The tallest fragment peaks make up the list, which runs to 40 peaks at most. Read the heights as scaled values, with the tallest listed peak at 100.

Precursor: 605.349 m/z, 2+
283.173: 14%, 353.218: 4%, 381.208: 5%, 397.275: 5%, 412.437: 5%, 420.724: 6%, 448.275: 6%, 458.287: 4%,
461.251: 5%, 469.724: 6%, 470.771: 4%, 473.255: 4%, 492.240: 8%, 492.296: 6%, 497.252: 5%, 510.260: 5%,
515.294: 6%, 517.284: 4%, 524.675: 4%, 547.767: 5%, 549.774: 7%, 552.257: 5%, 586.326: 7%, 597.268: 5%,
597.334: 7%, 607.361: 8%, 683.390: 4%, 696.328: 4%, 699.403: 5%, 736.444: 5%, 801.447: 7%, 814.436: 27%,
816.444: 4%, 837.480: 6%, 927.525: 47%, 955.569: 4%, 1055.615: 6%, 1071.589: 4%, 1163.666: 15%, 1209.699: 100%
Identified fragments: 515.294 is y5 | 586.326 is y6 | 699.403 is y7 | 814.436 is y8 | 927.525 is y9 | 283.173 is b2 | 837.480 is b8
Candidate: PK(cam)IDLAAAPTR, weak; alternatively (cam)-PKIDLAAAPTR, very weak
Protein match: Cupin type-2 domain-containing protein (CCNA_00276, A0A0H3C6E8) | Location: 2-12 | Observed mass: 1208.683 Da

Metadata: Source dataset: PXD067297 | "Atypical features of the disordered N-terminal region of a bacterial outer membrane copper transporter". The sample derives from Caulobacter vibrioides NA1000. Conditions of this sample: strain: NA1000; medium: PYE. Cleavage enzyme: trypsin. The data come from timsTOF Pro.